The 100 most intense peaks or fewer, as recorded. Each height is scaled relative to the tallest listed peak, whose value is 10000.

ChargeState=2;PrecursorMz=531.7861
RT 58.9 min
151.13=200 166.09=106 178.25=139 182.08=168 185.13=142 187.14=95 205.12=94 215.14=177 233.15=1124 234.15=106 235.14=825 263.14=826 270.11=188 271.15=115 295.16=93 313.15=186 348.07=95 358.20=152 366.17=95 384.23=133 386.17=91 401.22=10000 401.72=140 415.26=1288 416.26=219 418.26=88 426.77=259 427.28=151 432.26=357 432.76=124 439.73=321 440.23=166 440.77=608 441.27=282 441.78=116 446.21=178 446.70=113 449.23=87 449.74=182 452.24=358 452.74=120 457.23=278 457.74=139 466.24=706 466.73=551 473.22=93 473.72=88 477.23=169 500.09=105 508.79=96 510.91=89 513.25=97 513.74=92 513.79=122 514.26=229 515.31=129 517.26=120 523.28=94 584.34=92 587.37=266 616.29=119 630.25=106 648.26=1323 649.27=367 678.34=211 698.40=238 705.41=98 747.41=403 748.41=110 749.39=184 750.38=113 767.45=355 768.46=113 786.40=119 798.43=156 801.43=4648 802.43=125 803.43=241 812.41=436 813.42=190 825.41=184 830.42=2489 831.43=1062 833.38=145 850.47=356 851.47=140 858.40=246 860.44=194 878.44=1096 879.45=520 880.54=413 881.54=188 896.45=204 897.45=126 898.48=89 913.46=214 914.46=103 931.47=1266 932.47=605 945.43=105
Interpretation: ALMYHTITL
Confidence: firm, 99%
Other candidates: n/a
Modified residues: none
Chemical formula: C49H79N11O13S
Monoisotopic mass: 1061.5580 Da
Error: -0.3 ppm
Backbone bonds with an ion: 6 of 8
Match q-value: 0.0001
Protein: C-terminal-binding protein 1 (CTBP1, Q13363)
Protein positions: 73-81
Protein's organism: Homo sapiens
Residues the ladder does not order: A1-L2, T6-I7
Ion assignments:
y_2	233.15
y_5	584.34
y_6	747.41
y_7	878.44
y_7++	439.73
b_2	185.13
b_5	616.29
b_7	830.42
b_8	931.47
b_8++	466.24
y_2-H2O	215.14
y_7-H2O	860.44
b_7-H2O	812.41
b_8-H2O	913.46
b_8-H2O++	457.23
a_7	802.43
y_2 iso1	234.15
y_7++ iso1	440.23
y_6 iso1	748.41
b_7-H2O iso1	813.42
b_7 iso1	831.43
y_7 iso1	879.45
b_8-H2O iso1	914.46
b_8 iso1	932.47

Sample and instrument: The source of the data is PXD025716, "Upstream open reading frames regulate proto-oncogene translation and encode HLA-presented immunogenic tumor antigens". Organism of origin: Homo sapiens. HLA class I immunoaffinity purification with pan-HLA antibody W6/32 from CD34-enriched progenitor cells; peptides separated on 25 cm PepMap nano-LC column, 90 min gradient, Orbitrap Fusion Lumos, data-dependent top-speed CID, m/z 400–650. Experimental condition: material: CD34-enriched hematopoietic progenitor cells from mobilized blood; clinical group: benign (no hematological malignancy); extract: HLA class I peptides (W6/32 immunoaffinity); method: nano-LC-MS/MS, Orbitrap Fusion Lumos, CID, positive. The workflow contained no protease digestion step. The technique used to fragment the peptides was CID.